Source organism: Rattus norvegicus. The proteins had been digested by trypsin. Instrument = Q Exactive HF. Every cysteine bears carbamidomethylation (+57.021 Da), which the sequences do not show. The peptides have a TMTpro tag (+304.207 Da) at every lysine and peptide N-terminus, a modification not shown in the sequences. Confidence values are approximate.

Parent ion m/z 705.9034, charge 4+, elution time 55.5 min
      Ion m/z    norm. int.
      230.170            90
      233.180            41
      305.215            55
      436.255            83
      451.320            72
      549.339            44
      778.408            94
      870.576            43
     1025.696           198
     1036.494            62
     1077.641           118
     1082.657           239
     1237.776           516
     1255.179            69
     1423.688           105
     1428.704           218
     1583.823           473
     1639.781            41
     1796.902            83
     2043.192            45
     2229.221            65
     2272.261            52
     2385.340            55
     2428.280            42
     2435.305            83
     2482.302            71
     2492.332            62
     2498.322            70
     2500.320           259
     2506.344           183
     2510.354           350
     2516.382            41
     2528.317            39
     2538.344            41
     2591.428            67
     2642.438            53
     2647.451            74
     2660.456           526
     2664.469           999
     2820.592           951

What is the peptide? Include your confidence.
MLGGDEEKDPDAAKK
Confidence: 99%

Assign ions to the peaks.
2820.592,parent
1237.776,y6
1583.823,b9
1025.696,y4
778.408,b5
436.255,b1
451.320,y1
1036.494,b7
305.215,tag ion
2385.340,y14
2272.261,y13
2043.192,y10
549.339,b2

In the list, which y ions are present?
y1, y4, y6, y10, y13 and y14.

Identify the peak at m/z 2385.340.
m/z 2385.340, ion y14, the last 14 residues (LGGDEEKDPDAAKK), charge 1+.

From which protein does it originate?
Complexin-1 (Cplx1, P63041), residues 19 to 33.